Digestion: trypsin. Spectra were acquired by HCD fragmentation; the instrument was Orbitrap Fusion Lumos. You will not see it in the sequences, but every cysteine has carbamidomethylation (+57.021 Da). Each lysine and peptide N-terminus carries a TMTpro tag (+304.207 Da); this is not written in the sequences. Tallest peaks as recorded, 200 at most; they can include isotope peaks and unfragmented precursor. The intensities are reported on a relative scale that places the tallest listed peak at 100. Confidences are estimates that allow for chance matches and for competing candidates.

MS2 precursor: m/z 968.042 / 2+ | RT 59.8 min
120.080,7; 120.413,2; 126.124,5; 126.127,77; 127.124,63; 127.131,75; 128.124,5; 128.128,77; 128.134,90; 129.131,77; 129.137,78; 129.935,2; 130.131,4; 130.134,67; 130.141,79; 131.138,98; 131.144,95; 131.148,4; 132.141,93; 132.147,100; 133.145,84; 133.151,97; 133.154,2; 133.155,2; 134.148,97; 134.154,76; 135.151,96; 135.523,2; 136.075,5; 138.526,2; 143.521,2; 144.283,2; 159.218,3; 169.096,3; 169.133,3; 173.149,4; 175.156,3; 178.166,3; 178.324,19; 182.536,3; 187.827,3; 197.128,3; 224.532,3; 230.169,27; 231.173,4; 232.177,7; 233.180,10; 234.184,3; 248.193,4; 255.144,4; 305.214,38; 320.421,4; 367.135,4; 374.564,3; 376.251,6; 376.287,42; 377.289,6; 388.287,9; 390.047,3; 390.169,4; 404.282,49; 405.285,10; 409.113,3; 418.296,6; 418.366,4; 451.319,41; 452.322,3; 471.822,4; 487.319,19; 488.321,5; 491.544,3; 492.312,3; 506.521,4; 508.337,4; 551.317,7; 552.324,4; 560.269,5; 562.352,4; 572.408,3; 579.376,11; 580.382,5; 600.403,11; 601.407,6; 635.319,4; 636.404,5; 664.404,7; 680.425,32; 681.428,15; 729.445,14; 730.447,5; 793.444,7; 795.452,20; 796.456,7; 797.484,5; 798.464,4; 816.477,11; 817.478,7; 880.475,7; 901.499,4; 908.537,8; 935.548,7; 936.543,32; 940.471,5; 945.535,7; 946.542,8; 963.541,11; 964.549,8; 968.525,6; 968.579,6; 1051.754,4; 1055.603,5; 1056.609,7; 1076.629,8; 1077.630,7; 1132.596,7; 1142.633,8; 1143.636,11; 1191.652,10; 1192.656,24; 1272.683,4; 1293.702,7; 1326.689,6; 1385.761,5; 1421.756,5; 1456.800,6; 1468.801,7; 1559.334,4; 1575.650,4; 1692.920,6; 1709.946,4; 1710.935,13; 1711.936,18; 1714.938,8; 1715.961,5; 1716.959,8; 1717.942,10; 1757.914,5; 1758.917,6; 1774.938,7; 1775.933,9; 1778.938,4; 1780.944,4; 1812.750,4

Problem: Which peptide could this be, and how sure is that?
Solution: VM(+15.99)LESFIDTQK
Confidence: very high, 99%
Close rivals: none

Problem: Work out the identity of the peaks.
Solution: imm F (120.080) | reporter (126.124) | reporter (126.127) | reporter (127.124) | reporter (127.131) | reporter (128.124) | reporter (128.128) | reporter (128.134) | reporter (129.131) | reporter (129.137) | reporter (130.131) | reporter (130.134) | reporter (130.141) | reporter (131.138) | reporter (131.144) | reporter (131.148) | reporter (132.141) | reporter (132.147) | reporter (133.145) | reporter (133.151) | reporter (133.154) | reporter (133.155) | reporter (134.148) | reporter (134.154) | reporter (135.151) | cleaved tag (305.214) | a1 (376.287) | a1 isotope (377.289) | int M(+15.99)LE (390.169) | b1 (404.282) | b1 isotope (405.285) | y1 (451.319) | y1 isotope (452.322) | b2-CH4SO (487.319) | b2-CH4SO isotope (488.321) | b2 (551.317) | b2 isotope (552.324) | y2-NH3 (562.352) | y2 (579.376) | y2 isotope (580.382) | b3-CH4SO (600.403) | b3-CH4SO isotope (601.407) | a3 (636.404) | b3 (664.404) | y3 (680.425) | y3 isotope (681.428) | b4-CH4SO (729.445) | b4-CH4SO isotope (730.447) | b4 (793.444) | y4 (795.452) | y4 isotope (796.456) | b5-CH4SO (816.477) | b5-CH4SO isotope (817.478) | b5 (880.475) | y5 (908.537) | b6-CH4SO (963.541) | b6-CH4SO isotope (964.549) | y6 (1055.603) | y6 isotope (1056.609) | b7-CH4SO (1076.629) | b7-CH4SO isotope (1077.630) | y7 (1142.633) | y7 isotope (1143.636) | b8-CH4SO (1191.652)

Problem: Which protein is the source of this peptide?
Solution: DNA replication licensing factor MCM2 (MCM2, P49736), residues 797 to 807.